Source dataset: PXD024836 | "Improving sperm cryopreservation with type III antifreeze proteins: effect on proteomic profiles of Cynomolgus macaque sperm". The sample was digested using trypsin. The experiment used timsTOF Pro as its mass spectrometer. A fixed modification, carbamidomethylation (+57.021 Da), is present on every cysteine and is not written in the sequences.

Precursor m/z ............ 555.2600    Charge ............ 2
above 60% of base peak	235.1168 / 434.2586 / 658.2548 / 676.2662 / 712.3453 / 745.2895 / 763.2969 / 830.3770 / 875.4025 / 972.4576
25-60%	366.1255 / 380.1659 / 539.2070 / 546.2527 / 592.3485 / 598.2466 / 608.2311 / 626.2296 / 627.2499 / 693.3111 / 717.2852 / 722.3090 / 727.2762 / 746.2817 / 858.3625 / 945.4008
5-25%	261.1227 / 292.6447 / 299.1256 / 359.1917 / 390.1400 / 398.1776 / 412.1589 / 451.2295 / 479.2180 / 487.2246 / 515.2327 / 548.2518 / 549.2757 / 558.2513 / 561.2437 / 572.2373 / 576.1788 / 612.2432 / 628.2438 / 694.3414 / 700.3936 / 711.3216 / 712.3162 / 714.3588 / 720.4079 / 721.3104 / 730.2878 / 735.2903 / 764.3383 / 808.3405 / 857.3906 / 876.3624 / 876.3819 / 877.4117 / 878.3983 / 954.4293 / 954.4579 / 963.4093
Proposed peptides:
- HPYYN[Deamidated]SISK, 99%
Mods: deamidation on N5
Formula: C51H72N12O16
Precursor mass error: -12.1 ppm
Backbone bonds with an ion: 8 of 8
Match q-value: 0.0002
What each peak is: 763.2969 -> b6 | 658.2548 -> b5-H2O | 676.2662 -> b5 | 745.2895 -> b6-H2O | 712.3453 -> y6 | 875.4025 -> y7 | 972.4576 -> y8 | 434.2586 -> y4 | 235.1168 -> b2 | 366.1255 -> YN[Deamidated]S internal | 858.3625 -> b7-H2O | 546.2527 -> parent-H2O++ | 380.1659 -> b3-H2O | 539.2070 -> PYYN[Deamidated] internal | 945.4008 -> b8-H2O | 398.1776 -> b3 | 561.2437 -> b4 | 261.1227 -> PY internal | 549.2757 -> y5 | 963.4093 -> b8 | 857.3906 -> y7-H2O | 876.3819 -> b7 | 694.3414 -> y6-H2O | 954.4579 -> y8-H2O